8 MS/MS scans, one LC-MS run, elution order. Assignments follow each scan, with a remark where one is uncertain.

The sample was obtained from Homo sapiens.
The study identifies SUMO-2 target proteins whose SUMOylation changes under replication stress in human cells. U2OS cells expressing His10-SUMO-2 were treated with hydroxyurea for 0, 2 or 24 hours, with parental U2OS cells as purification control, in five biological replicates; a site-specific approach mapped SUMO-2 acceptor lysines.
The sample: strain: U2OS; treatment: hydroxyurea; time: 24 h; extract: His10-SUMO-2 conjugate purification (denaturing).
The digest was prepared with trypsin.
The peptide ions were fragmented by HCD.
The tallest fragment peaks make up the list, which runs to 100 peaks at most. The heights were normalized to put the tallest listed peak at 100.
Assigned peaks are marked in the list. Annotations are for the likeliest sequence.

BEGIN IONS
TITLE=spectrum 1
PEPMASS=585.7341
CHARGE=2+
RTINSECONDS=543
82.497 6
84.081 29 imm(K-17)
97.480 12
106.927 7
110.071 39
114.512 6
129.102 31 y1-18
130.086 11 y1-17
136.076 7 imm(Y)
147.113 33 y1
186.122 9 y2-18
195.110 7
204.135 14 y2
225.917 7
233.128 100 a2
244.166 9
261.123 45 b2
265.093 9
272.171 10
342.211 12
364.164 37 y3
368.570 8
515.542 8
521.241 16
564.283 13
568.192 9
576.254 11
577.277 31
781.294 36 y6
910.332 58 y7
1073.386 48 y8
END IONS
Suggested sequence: PYEC(+57.02)QEC(+57.02)GK [low, 40%]; else PYEC(+57.02)QQ(+0.98)C(+57.02)GK [very low, 25%]; else PYEC(+57.02)Q(+0.98)QC(+57.02)GK [very low, 20%]
Precursor neutral mass: 1169.454 Da

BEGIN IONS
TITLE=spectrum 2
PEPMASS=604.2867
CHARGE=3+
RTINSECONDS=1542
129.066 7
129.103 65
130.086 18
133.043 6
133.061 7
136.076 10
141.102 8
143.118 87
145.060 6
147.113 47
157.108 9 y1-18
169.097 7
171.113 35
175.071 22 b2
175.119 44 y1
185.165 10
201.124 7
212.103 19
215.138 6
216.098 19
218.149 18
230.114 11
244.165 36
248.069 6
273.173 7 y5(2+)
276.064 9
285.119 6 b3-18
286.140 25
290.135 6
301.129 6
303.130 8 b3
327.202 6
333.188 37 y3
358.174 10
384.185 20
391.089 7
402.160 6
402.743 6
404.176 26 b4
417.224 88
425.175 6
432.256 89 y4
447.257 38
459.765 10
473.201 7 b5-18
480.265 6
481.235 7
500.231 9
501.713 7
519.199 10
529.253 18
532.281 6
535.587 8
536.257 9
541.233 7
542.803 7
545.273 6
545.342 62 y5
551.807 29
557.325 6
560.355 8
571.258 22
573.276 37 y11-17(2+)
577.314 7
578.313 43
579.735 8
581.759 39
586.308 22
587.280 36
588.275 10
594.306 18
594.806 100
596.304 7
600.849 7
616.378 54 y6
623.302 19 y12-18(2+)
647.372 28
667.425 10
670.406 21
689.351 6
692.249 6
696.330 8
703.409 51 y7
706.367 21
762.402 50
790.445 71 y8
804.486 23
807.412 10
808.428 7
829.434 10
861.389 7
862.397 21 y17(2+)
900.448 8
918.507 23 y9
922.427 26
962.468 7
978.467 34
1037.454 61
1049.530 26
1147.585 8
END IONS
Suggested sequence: SSQTSGTN(+0.98)EQSSAIVSAR [high, 90%]
Formula: C70H119N23O33 | Taxon: Homo sapiens | Precursor neutral mass: 1809.838 Da | Order not shown by the fragments: S5-E9, S16-A17

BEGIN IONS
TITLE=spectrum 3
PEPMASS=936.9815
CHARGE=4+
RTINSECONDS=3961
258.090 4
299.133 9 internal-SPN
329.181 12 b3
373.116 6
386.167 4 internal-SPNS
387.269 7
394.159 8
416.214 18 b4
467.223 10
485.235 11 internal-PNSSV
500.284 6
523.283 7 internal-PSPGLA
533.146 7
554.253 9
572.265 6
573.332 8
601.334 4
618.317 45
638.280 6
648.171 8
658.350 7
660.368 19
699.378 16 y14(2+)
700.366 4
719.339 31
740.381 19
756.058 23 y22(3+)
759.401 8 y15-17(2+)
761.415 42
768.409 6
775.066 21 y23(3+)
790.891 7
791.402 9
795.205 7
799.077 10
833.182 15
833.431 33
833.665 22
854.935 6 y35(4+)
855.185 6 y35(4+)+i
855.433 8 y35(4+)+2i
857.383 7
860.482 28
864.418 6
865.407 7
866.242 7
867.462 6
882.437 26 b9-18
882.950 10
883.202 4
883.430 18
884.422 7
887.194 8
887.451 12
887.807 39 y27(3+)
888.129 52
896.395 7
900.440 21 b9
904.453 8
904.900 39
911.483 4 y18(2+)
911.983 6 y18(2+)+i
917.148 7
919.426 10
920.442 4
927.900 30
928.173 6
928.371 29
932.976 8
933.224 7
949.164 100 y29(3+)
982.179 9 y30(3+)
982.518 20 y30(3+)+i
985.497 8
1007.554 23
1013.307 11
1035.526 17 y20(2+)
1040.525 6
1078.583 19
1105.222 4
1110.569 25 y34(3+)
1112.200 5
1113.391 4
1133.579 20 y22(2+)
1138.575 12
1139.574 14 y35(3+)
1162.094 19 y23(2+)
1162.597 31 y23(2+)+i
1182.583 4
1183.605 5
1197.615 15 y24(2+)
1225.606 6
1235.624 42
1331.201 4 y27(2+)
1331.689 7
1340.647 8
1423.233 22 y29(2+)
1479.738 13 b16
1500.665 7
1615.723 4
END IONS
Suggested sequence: TVQSPNSSVPSPGLAGPVTM(+15.99)TSVHPPIRSPSASSVGSR [high, 90%]
Formula: C158H262N48O55S | Taxon: Homo sapiens | Precursor neutral mass: 3743.897 Da | Order not shown by the fragments: T1-Q3, P5-S8, P10-S11, P12-L14, P17-V18, T19-M20, T21-H24, P25-R38
Likely interfering peptide: C(+57.02)PDC(+57.02)DM(+15.99)AFVTSGELVR, charge 2, m/z 936.90; its peaks: b2 258.090, b3 373.116, y3 387.269, b4 533.146, y5 573.332, b5 648.171, y6 660.368, y7 761.415, b6 795.205, y8 860.482, b7 866.242, y9 1007.554, y10 1078.583, y12 1340.647

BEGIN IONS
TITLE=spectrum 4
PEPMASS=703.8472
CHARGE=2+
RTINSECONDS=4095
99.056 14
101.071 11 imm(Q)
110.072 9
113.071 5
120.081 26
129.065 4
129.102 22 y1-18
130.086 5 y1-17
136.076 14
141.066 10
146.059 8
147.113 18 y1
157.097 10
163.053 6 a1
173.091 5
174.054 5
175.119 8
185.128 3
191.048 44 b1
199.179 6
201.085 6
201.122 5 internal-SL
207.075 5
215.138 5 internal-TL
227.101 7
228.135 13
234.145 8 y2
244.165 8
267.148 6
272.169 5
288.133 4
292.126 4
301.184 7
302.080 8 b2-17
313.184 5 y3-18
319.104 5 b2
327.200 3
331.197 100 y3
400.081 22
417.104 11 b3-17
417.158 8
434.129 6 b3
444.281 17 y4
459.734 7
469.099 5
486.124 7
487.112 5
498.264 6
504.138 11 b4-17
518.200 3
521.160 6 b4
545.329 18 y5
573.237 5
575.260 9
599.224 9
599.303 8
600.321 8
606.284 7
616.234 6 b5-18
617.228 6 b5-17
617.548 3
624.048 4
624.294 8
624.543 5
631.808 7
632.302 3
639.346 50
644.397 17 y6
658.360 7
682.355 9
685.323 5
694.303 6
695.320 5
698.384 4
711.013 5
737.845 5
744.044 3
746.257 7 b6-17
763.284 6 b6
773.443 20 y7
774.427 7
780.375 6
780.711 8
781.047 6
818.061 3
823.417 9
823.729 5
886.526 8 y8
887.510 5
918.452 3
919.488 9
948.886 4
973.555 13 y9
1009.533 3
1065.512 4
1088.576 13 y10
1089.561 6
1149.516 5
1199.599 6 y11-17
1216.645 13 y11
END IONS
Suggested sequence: (+43.01)-M(+15.99)QDSLEVTLPSK [very high, 99%]
Formula: C58H99N15O23S | Taxon: Homo sapiens | Precursor neutral mass: 1405.680 Da | Order not shown by the fragments: none

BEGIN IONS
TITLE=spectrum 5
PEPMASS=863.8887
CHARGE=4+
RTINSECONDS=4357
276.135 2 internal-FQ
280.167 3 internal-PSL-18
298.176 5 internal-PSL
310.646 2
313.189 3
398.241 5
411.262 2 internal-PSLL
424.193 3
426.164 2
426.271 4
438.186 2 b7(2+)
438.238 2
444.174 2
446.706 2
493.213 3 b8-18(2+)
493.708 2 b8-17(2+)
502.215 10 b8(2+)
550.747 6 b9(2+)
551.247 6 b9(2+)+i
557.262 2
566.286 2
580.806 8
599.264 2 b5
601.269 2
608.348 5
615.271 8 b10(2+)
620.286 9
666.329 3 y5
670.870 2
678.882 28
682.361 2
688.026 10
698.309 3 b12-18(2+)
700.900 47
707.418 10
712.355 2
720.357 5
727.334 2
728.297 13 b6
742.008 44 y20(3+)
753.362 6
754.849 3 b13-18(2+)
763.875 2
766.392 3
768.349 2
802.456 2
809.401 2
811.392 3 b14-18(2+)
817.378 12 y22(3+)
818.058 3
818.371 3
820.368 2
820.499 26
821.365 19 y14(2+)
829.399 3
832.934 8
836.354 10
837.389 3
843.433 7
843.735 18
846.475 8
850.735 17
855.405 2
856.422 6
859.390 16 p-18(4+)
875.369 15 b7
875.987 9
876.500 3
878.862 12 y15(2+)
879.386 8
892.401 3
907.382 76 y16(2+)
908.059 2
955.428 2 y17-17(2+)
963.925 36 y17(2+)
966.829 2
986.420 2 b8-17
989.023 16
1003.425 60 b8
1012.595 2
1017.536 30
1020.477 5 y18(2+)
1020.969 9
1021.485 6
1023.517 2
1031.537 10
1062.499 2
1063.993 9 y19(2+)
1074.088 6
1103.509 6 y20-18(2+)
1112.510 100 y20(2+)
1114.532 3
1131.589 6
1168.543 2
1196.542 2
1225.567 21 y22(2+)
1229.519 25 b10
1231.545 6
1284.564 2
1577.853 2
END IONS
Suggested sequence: GEFHQEFQPEPSLLGDSTNSGEERDQFTDR [high, 90%]
Formula: C146H214N42O56 | Taxon: Homo sapiens | Precursor neutral mass: 3451.526 Da | Order not shown by the fragments: G1-Q5, S17-D25, Q26-R30

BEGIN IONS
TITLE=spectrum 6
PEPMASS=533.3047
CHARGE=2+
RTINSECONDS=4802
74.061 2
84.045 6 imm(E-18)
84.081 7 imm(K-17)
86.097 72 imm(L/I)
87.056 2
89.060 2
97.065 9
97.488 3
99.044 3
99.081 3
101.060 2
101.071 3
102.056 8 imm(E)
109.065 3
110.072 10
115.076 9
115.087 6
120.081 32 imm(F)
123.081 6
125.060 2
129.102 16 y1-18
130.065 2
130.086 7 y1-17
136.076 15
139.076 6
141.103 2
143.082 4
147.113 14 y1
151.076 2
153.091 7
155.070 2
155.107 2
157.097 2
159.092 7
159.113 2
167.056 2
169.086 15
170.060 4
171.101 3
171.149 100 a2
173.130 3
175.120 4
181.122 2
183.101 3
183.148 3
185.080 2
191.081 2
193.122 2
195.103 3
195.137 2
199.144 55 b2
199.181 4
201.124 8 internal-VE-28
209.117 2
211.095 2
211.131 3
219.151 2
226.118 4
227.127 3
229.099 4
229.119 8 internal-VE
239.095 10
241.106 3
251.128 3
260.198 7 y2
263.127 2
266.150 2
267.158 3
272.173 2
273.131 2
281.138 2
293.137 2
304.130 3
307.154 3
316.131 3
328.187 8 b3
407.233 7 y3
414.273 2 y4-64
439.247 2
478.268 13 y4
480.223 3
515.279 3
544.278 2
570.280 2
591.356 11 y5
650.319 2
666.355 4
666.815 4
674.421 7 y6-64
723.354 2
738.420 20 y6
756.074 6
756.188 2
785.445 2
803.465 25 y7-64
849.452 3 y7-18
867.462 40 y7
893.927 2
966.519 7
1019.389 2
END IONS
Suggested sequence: VVEFLAM(+15.99)LK [very high, 99%]
Formula: C50H84N10O13S | Taxon: Homo sapiens | Precursor neutral mass: 1064.595 Da | Order not shown by the fragments: none

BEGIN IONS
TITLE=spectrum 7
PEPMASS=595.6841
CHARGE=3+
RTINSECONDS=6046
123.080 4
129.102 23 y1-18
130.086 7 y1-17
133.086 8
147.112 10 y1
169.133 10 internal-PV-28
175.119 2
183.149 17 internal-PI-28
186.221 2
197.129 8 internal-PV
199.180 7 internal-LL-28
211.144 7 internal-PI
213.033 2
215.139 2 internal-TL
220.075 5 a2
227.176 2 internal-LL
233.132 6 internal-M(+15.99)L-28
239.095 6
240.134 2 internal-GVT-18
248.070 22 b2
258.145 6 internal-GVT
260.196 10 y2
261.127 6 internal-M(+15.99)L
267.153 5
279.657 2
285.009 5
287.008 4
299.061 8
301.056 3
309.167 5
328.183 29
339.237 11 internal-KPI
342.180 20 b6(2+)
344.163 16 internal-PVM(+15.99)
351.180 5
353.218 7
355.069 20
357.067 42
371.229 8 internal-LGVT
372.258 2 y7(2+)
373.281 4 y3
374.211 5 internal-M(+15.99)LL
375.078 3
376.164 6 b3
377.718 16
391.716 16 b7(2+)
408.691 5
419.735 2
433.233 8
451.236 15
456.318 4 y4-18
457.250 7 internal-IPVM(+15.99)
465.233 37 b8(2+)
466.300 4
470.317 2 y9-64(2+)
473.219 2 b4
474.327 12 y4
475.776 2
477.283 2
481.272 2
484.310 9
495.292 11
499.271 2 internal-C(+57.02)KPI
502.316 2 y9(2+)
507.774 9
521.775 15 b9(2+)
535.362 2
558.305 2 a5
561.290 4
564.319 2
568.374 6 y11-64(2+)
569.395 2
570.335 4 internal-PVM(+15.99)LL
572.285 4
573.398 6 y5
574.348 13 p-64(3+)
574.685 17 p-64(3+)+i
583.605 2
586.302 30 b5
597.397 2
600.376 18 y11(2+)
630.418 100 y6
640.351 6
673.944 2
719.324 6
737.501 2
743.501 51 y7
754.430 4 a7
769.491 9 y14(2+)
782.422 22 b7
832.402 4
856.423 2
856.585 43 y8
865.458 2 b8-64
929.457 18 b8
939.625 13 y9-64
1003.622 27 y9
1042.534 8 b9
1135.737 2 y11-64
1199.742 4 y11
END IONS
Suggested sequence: SC(+57.02)KPIPVM(+15.99)LLGVTLLK [very high, 99%]
Formula: C81H145N19O21S2 | Taxon: Homo sapiens | Precursor neutral mass: 1784.030 Da | Order not shown by the fragments: S1-C2

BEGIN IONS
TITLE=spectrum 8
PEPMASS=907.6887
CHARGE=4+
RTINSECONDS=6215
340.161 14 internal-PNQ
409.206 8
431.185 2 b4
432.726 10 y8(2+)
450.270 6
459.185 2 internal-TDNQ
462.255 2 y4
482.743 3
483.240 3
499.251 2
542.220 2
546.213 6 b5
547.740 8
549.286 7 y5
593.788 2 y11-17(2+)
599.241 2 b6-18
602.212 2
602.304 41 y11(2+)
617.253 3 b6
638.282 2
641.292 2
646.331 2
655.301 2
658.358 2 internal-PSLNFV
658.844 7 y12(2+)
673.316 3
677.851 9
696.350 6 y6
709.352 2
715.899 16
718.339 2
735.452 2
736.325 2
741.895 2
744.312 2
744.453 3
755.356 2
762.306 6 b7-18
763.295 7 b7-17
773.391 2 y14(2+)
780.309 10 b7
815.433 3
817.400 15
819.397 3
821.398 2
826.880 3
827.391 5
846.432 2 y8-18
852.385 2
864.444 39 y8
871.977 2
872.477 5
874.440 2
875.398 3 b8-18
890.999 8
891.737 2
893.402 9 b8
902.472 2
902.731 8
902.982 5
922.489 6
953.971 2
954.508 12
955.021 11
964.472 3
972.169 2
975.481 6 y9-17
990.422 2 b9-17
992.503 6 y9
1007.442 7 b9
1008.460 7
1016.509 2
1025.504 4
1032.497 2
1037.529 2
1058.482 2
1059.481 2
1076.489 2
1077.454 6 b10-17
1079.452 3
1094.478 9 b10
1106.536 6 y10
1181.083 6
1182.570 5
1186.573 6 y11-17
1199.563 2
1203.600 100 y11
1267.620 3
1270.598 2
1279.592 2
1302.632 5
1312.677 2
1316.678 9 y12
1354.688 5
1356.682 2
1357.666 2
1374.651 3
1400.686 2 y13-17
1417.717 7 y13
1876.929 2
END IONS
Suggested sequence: TSQNDAYLNSPSLNFVTDNQTLPNQPAFSSIDK with an M+1 precursor [high, 85%]
Formula: C157H240N42O57 | Taxon: Homo sapiens | Precursor neutral mass: 3626.726 Da (M+1 peak) | Order not shown by the fragments: T1-N4, P11-N19, P26-A27, S30-K33